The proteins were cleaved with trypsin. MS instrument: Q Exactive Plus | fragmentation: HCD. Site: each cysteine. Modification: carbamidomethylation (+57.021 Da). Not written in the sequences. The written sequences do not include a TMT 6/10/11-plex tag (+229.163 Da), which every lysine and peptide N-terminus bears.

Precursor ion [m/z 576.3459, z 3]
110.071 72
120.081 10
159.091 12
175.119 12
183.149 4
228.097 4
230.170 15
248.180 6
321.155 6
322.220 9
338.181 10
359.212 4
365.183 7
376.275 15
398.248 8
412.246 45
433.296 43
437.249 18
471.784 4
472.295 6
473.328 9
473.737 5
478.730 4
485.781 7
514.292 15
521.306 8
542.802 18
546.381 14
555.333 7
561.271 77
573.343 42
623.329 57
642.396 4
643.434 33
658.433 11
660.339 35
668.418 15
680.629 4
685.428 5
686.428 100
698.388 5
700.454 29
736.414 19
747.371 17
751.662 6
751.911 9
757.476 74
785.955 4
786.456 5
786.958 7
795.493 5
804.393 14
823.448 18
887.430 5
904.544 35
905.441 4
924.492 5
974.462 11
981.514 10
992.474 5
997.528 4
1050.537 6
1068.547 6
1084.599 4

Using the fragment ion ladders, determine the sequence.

The precursor, m/z 576.3459 with charge state 3+, has neutral mass 1726.016 Da.

Stepping through the y ions from the C-terminus, beginning from water plus a proton (19.018):
y1 376.275: +357.257 = K(+229.16)
y2 433.296: +57.021 = G
y3 546.381: +113.085 = L/I
y4 643.434: +97.053 = P
y5 700.454: +57.020 = G
y6 757.476: +57.022 = G
y7 904.544: +147.068 = F
The last y ion falls 822.48 short of MH+, which corresponds to residues left unassigned

b series, N-terminal residue first, counted from a proton (1.007):
b1 359.212: +358.205 = E with the terminal +229.16
b2 472.295: +113.083 = L/I
b3 573.343: +101.048 = T
b4 686.428: +113.085 = L/I
b? 1084.599: +398.171 = residues left unassigned

Across the two ladders, b 686.428 to the complement of y 904.544: 137.06 = H

The matched peptide reads ELTIHFGGPLGK and has a calculated mass of 1726.018 Da. Telling L from I takes more than these masses.

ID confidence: very high
Fragment assignments:
110.071 imm. H
120.081 imm. F
230.170 cleaved tag
322.220 y4++
359.212 b1
376.275 y1
412.246 b5++
433.296 y2
472.295 b2
485.781 b6++
514.292 b7++
521.306 y8++
542.802 b8++
546.381 y3
555.333 b3-H2O
573.343 b3
643.434 y4
658.433 a4
668.418 b4-H2O
686.428 b4
700.454 y5
757.476 y6
904.544 y7
1084.599 b8
Likely also present: DTDVSGTSLWVYR [z=3] - y1 175.119, y2 338.181, y3 437.249, b3 561.271, y4 623.329, b4 660.339, y5 736.414, b5 747.371, b6 804.393, y6 823.448, b7 905.441, y7 924.492, y8 981.514, b8 992.474, y9 1068.547